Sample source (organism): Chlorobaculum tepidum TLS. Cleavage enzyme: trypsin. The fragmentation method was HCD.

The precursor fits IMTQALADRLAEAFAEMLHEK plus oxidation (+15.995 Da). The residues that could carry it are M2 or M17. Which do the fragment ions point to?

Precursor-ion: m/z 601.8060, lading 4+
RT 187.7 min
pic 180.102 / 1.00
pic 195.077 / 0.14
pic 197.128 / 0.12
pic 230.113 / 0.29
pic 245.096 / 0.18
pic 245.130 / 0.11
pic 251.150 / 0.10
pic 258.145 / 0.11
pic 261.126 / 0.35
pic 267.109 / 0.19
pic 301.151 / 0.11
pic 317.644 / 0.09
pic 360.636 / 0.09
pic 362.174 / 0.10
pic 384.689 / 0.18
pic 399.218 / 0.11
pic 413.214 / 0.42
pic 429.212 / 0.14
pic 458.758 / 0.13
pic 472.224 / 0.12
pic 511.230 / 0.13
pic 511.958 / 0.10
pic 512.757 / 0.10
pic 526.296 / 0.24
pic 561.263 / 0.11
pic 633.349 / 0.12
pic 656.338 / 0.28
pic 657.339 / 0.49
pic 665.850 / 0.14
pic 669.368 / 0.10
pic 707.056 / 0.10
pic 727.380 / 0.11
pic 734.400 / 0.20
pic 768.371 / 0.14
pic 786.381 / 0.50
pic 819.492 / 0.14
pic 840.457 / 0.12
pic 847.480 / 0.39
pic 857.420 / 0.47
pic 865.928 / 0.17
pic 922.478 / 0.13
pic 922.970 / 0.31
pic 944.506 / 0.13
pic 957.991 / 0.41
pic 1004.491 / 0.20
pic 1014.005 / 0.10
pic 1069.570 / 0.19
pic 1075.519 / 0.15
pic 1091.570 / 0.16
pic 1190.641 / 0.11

The evidence from b2 at 261.126, y6 at 786.381 and y17²⁺ at 957.991 fits M2 and not M17. The modification is assigned to M2: IM(+15.99)TQALADRLAEAFAEMLHEK.

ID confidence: high
Labelled peaks:
ion	m/z
b2-CH4SO	197.128
internal TQ	230.113
internal ML	245.130
internal LH	251.150
y2-H2O	258.145
b2	261.126
internal HE	267.109
internal TQA	301.151
b3	362.174
y6-H2O²⁺	384.689
y3	413.214
y7²⁺	429.212
b4-H2O	472.224
internal EMLH	511.230
y4	526.296
b6-H2O	656.338
y5	657.339
b7-H2O	727.380
y6-H2O	768.371
y6	786.381
y7	857.420
y15²⁺	865.928
y16²⁺	922.478
y17²⁺	957.991
y8	1004.491
y9	1075.519